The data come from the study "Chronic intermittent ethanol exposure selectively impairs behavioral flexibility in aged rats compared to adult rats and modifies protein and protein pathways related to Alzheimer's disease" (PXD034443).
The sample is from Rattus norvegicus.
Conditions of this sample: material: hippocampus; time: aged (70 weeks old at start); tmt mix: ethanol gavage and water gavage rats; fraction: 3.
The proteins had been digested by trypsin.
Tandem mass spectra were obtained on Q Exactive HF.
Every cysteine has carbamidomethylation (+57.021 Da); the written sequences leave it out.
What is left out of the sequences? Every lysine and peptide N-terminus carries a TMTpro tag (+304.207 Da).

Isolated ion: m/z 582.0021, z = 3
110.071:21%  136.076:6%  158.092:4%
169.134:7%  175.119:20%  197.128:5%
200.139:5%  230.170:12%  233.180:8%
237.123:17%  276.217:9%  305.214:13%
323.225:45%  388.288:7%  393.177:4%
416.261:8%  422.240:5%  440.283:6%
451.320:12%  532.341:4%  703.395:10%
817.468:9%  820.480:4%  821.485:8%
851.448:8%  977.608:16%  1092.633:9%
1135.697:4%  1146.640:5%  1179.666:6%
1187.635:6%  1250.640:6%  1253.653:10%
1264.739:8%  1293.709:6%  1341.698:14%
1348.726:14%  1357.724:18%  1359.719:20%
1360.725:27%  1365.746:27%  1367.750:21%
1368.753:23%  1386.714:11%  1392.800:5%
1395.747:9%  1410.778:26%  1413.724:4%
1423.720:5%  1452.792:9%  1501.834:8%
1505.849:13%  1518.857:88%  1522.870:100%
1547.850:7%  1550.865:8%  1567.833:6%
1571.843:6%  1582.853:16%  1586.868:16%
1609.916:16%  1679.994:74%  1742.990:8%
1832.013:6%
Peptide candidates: {"M(+15.99)LSDKEQLR": "85%"}
Modifications: oxidation on M1 | Molecular formula: C62[13C]14H132N16[15N]4O23S | Matched intensity: 11% | Backbone bonds with an ion: 5 of 8 | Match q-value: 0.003 | Specificity: one end was not made by the enzyme | Residues the ladder does not order: M1-L2, K5-E6, Q7-L8
Assigned peaks: 175.119 -> y1, 977.608 -> y5, 305.214 -> whole tag, 703.395 -> b4-64, 1092.633 -> y6, 1264.739 -> b6-64, 416.261 -> y3, 1179.666 -> y7, 1392.800 -> b7-64, 1135.697 -> b5-64, 158.092 -> y1-17